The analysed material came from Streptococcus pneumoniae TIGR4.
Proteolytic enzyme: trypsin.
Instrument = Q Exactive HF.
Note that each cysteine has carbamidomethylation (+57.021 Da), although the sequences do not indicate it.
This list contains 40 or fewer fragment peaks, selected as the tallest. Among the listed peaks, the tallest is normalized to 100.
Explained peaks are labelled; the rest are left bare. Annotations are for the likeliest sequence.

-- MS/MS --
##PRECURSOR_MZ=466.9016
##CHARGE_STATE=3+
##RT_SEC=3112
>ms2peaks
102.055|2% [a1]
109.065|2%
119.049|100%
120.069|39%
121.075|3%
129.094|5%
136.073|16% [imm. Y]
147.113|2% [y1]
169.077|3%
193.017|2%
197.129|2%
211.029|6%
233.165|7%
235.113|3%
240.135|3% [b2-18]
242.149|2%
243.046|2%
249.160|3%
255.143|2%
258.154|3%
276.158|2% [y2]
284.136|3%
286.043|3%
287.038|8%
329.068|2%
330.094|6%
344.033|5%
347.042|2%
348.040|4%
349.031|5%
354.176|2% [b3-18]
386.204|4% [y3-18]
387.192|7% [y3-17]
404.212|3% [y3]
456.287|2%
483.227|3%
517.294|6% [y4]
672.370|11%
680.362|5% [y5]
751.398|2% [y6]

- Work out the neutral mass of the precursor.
  By the relation M = (m/z − 1.00728) × 3, M is 1397.683 Da.

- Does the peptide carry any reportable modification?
  Nope.

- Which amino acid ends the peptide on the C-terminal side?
  K, that is, lysine.

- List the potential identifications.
  EKNEFAYLQEK
Estimated confidence: high

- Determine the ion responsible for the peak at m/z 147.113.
  Peak m/z 147.113 -> y1: the last residue (K), charge 1+.